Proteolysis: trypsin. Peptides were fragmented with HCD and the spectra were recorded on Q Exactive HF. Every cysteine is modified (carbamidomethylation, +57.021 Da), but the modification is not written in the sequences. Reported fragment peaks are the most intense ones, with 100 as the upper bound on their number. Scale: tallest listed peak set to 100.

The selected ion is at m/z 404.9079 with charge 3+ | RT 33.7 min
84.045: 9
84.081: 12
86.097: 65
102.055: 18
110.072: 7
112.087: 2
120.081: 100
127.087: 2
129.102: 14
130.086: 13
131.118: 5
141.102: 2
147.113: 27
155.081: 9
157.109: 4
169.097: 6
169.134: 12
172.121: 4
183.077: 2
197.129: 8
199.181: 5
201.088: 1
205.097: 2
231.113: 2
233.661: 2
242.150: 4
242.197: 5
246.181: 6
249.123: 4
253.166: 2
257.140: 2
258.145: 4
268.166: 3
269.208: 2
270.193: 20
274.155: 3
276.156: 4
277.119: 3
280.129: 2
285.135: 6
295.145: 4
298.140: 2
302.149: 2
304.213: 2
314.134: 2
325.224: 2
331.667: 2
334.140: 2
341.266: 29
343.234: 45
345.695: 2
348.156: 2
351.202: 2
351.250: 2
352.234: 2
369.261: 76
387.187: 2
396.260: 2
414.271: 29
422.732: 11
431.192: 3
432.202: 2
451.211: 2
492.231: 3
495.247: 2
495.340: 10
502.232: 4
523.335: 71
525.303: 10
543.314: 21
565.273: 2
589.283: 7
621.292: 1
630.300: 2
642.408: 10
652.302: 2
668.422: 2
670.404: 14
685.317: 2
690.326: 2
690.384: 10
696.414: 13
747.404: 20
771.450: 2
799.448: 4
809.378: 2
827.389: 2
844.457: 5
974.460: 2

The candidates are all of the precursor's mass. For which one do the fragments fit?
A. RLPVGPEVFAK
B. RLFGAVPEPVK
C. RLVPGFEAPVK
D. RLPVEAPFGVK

Candidate C. Matching the b and y ions to the spectrum gives 7 for A, 5 for B, 17 for C and 5 for D.

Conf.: 0.99
Annotation: E-H2O immonium = 84.045; K-NH3 immonium = 84.081; L/I immonium = 86.097; E immonium = 102.055; R-NH3 immonium = 112.087; F immonium = 120.081; b2-NH3^2+ = 127.087; y1-H2O = 129.102; y1-NH3 = 130.086; AP-CO internal = 141.102; y1 = 147.113; PG internal = 155.081; AP internal = 169.097; VP-CO internal = 169.134; y3^2+ = 172.121; EA-H2O internal = 183.077; VP internal = 197.129; EA internal = 201.088; GF internal = 205.097; b4^2+ = 233.661; a2 = 242.197; y2 = 246.181; FE-CO internal = 249.123; b2-NH3 = 253.166; APV internal = 268.166; b2 = 270.193; FE internal = 277.119; EAP-H2O internal = 280.129; EAP internal = 298.140; PGF internal = 302.149; y3-H2O = 325.224; GFE internal = 334.140; a3 = 341.266; y3 = 343.234; y6^2+ = 345.695; FEA internal = 348.156; b3-H2O = 351.250; b3-NH3 = 352.234; b3 = 369.261; y4-H2O = 396.260; y4 = 414.271; y8^2+ = 422.732; PGFE internal = 431.192; a5 = 495.340; PGFEA internal = 502.232; b5 = 523.335; y5-H2O = 525.303; y5 = 543.314; a6 = 642.408; b6 = 670.404; y6 = 690.384; y7 = 747.404; a7 = 771.450; b7 = 799.448; y8 = 844.457
Likely interfering peptide: LLQFHFHTPSEEK (4+, m/z 403.96): y2 = 276.156; y4 = 492.231; y5 = 589.283; y6 = 690.326; y7 = 827.389; y8 = 974.460